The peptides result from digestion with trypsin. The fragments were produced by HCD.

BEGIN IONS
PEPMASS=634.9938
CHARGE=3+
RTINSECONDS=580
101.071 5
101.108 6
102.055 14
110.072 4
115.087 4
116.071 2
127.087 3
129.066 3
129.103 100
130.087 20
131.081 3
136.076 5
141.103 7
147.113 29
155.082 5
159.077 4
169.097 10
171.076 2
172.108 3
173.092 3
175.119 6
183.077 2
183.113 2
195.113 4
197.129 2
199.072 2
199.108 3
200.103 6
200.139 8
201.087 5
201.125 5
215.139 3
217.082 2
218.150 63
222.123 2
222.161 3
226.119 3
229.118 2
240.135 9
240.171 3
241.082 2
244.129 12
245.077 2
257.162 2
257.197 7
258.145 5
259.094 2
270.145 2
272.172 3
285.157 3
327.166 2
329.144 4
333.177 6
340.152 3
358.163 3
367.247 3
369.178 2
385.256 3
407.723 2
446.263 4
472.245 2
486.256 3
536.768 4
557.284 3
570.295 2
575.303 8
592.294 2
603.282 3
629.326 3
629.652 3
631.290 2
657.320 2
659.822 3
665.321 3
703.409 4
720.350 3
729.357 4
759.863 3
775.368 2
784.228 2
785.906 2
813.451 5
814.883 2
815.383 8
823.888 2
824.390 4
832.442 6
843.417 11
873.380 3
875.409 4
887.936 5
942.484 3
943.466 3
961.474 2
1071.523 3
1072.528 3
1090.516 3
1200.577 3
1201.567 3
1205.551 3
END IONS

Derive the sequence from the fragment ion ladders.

The neutral mass calculated from the precursor m/z 634.9938 and charge 3+ is 1901.960 Da.

y ladder from the C-terminus, baseline water + proton = 19.018:
y1 147.113: +128.095 = K
y2 218.150: +71.037 = A
y3 333.177: +115.027 = D
y4 446.263: +113.086 = L/I
y5 575.303: +129.040 = E
y6 703.409: +128.106 = K
y7 832.442: +129.033 = E
y8 961.474: +129.032 = E
y9 1090.516: +129.042 = E
y10 1205.551: +115.035 = D
From: last y ion; to: whole peptide (MH+); difference: 697.42 = residues left unassigned

Here is the b series, read from the N-terminus and starting from a proton (1.007):
b2 257.197: +256.190 = tentatively K + K
b3 385.256: +128.059 = Q
b? 813.451: +428.195 = residues left unassigned
b? 942.484: +129.033 = E
b? 1071.523: +129.039 = E
b? 1200.577: +129.054 = E

Given the precursor mass, the b ion at 385.256 and the y ion at 1205.551 break bonds that are 313.17 apart: residues left unassigned

Partial sequence: (256.190 Da)Q(313.17 Da)DEEEKELDAK. L stands for leucine or isoleucine, which have the same mass.

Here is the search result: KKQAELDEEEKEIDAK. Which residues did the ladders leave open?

The gap of 256.190 is KK, calculated 256.190.
The gap of 313.17 is AEL, calculated 313.164.
Calculated mass 1901.958 Da; observed 1901.960 Da.

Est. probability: 99%
Matched peaks: imm Q (101.07), a1+ (101.11), imm E (102.06), b2++ (129.10), y1-NH3+ (130.09), y1+ (147.11), internal-QA-CO (172.11), internal-AE-CO (173.09), internal-AE-H2O (183.08), internal-QA (200.10), y2-H2O+ (200.14), internal-AE (201.09), y2-NH3+ (201.13), internal-DE-CO (217.08), y2+ (218.15), internal-LD (229.12), internal-EK-H2O (240.14), b2-NH3+ (240.17), internal-EE-H2O (241.08), internal-DE (245.08), internal-KQ (257.16), b2+ (257.20), internal-EK (258.15), internal-EE (259.09), internal-QAE (329.14), y3+ (333.18), internal-ELD-H2O (340.15), internal-ELD (358.16), b3-H2O+ (367.25), b3+ (385.26), y7-H2O++ (407.72), y4+ (446.26), y8-H2O++ (472.25), internal-KEID (486.26), y9-H2O++ (536.77), y5+ (575.30), y15+++ (592.29), y10++ (603.28), precursor-NH3+++ (629.33), y11++ (659.82), y6+ (703.41), b12-H2O++ (720.35), b12++ (729.36), y13++ (759.86), b13++ (785.91), b7+ (813.45), y14-H2O++ (814.88), y14-NH3++ (815.38), y14++ (823.89), y14++ 13C (824.39), y7+ (832.44), b14++ (843.42), y15++ (887.94), b8+ (942.48), y8-H2O+ (943.47), y8+ (961.47), b9+ (1071.52), y9-H2O+ (1072.53), y9+ (1090.52), b10+ (1200.58), y10+ (1205.55)